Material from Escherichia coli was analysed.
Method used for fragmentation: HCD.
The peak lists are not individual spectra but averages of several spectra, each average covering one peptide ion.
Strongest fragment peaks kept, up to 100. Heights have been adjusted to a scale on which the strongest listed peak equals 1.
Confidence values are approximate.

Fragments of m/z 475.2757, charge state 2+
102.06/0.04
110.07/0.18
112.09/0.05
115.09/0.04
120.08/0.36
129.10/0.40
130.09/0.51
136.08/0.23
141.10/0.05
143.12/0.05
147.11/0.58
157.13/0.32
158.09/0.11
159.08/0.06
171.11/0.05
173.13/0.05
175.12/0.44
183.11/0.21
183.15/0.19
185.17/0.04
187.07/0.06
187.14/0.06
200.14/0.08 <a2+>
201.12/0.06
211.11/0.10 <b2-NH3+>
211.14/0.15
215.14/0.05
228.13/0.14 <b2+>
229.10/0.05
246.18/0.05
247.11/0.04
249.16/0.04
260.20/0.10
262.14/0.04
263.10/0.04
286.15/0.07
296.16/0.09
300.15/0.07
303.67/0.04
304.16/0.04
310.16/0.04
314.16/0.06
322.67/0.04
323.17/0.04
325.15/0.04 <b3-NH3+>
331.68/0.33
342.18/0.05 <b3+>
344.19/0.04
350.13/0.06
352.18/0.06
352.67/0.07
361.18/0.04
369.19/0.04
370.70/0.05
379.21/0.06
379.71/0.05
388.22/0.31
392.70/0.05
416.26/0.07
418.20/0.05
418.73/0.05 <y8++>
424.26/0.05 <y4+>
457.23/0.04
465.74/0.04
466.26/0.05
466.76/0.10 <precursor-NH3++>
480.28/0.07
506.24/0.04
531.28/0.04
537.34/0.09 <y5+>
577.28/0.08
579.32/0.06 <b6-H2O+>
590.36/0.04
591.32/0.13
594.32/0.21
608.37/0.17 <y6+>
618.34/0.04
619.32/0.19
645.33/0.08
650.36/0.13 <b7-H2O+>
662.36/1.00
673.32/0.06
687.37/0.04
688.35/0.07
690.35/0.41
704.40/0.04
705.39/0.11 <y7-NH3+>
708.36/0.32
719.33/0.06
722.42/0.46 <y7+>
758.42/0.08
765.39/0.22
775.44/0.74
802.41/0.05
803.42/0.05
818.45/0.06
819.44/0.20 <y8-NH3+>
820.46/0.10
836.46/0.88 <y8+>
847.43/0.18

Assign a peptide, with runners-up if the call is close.
- LNNALAAIK plus a sodium ion in place of a proton (+21.982 Da), site not determined, high

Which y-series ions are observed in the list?
y4, y5, y6, y7 and y8.

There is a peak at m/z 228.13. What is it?
Peak at m/z 228.13, assigned b2+: the first 2 residues (LN), charge 1+.